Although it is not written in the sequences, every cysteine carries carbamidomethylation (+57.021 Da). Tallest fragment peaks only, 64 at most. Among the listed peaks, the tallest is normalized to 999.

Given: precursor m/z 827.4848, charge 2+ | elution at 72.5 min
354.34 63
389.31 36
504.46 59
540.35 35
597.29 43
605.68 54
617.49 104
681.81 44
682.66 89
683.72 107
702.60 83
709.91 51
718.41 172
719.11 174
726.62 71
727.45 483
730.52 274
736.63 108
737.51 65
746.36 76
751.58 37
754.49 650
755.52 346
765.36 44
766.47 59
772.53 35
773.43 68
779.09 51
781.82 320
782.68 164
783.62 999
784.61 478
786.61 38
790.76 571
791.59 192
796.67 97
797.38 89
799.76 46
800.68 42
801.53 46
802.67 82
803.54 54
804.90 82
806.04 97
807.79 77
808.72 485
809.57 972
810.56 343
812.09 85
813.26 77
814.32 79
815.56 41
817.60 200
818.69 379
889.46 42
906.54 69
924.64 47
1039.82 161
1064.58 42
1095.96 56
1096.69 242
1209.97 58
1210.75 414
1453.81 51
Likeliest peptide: TVSGVNGPLVILDHVK(+6)
P(correct): 0.99
PTMs: a heavy SILAC label on K16
Molecular formula: C68[13C]6H126N20O22
Intensity explained: 22%
Backbone bonds with an ion: 8 of 15
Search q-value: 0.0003
Protein: V-type proton ATPase subunit B, brain isoform (Atp6v1b2, P62814)
What each peak is:
389.31 → y3
504.46 → y4
540.35 → b6-18
597.29 → b7-18
617.49 → y5
727.45 → y14^2
730.52 → y6
818.69 → p-18^2
906.54 → b10-18
1039.82 → y9
1096.69 → y10
1210.75 → y11
1453.81 → y14

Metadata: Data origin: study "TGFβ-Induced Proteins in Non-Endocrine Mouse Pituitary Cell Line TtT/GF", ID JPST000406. Taxon: Mus musculus. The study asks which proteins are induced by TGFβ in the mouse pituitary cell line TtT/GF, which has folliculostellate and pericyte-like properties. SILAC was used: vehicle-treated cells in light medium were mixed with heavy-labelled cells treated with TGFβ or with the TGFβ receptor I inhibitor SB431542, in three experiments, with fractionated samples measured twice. Recorded for this sample: strain: TtT/GF; material: cultured cells; silac mix: vehicle (light) and SB431542 TGFβ receptor I inhibitor (heavy); fraction: fraction 15. For digestion, trypsin was used. Measurements were performed with LTQ Orbitrap as the instrument. Fragment m/z values are accurate only to about 0.5.